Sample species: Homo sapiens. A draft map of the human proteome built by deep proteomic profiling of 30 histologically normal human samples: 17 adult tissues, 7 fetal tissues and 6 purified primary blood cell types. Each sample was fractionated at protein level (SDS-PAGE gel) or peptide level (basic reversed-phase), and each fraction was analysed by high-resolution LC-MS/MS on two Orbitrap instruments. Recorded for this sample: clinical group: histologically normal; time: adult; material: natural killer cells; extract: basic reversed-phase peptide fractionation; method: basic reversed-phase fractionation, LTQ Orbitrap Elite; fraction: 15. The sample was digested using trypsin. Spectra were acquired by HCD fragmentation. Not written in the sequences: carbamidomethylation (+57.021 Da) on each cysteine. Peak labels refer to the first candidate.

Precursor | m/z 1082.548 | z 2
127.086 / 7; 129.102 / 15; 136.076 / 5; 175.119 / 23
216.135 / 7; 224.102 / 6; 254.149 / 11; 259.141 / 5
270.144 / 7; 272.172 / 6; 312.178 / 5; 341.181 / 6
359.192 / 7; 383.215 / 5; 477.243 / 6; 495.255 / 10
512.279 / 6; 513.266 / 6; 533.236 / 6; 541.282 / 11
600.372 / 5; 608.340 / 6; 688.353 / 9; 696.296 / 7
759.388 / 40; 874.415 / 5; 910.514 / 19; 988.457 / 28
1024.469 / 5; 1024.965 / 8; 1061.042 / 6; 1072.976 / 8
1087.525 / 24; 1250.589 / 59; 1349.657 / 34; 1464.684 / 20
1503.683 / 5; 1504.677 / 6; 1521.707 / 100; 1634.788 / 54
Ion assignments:
* 136.08 = imm Y
* 175.12 = y(1)
* 216.14 = SK internal
* 312.18 = y(2)
* 383.22 = y(3)
* 512.28 = b(5)-H2O
* 513.27 = b(5)-NH3
* 541.28 = y(5)
* 688.35 = y(6)
* 759.39 = y(7)
* 874.42 = y(8)
* 988.46 = y(9)
* 1087.53 = y(10)
* 1250.59 = y(11)
* 1349.66 = y(12)
* 1464.68 = y(13)
* 1503.68 = y(14)-H2O
* 1504.68 = y(14)-NH3
* 1521.71 = y(14)
* 1634.79 = y(15)
Match: (+43.01)-ASLSKLGDVYVNDAFGTAHR - 0.50; ASLSK(+43.01)LGDVYVNDAFGTAHR - 0.50
The doubt is over which residue is modified.
Observed mass: 2163.081 Da